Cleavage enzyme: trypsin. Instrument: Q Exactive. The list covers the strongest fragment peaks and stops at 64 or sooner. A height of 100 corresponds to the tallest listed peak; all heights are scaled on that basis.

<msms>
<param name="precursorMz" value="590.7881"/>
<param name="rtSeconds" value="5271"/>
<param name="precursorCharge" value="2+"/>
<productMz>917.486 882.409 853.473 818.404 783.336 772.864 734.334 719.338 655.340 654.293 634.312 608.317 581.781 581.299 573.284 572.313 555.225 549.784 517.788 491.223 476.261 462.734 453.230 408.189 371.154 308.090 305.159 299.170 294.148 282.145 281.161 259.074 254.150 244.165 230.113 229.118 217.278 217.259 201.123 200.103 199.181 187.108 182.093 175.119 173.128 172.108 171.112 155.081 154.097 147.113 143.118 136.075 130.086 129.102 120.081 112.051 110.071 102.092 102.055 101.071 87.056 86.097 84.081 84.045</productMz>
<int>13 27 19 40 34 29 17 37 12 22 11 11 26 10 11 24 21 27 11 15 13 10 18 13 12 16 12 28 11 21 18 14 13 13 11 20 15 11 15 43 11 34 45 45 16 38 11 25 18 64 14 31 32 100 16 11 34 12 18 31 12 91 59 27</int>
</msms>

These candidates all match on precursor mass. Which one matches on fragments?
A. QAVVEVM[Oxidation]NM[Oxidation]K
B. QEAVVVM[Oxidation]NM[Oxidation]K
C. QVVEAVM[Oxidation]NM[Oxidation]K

The answer is QAVVEVM[Oxidation]NM[Oxidation]K, option A.

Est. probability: 99%
Peak identities:
84.045 imm E-H2O
84.081 imm K-NH3
87.056 imm N
101.071 a1
102.055 imm E
129.102 y1-H2O
130.086 y1-NH3
147.113 y1
172.108 a2
182.093 b2-H2O
200.103 b2
281.161 b3-H2O
282.145 b3-NH3
294.148 y2
299.170 b3
408.189 y3
491.223 y4-CH4SO
555.225 y4
581.781 parent-H2O 2+
654.293 y5
719.338 y6-CH4SO
783.336 y6
818.404 y7-CH4SO
882.409 y7